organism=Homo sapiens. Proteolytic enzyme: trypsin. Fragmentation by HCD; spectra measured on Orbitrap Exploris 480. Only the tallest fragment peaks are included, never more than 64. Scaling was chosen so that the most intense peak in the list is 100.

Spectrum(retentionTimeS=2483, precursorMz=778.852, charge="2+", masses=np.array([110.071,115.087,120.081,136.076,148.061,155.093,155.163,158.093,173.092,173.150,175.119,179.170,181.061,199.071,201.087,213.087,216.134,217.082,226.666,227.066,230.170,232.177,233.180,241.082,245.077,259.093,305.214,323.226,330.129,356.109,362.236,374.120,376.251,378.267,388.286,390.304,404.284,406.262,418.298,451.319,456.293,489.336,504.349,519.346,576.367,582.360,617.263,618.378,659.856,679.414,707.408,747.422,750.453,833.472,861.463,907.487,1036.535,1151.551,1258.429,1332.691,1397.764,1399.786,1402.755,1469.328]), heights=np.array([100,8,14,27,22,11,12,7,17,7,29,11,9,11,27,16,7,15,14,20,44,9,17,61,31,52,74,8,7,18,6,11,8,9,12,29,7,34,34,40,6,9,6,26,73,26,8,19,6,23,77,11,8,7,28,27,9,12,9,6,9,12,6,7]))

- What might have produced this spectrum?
  1. (+304.21)-TLGMAEEDEEE | 99%

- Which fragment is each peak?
  148.061: y1
406.262: b1
519.346: b2
576.367: b3
707.408: b4
907.487: b6
1036.535: b7
1151.551: b8
259.093: y2-18
378.267: a1
679.414: a4
330.129: internal AEE
356.109: internal EED-18
374.120: internal EED
305.214: cleaved tag

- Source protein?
  Metaxin-1 (MTX1, Q13505), residues 456 to 466.

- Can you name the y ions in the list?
  y1.

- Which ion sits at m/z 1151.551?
  The annotation at m/z 1151.551 is b8, which stands for the first 8 residues (TLGMAEED), charge 1+.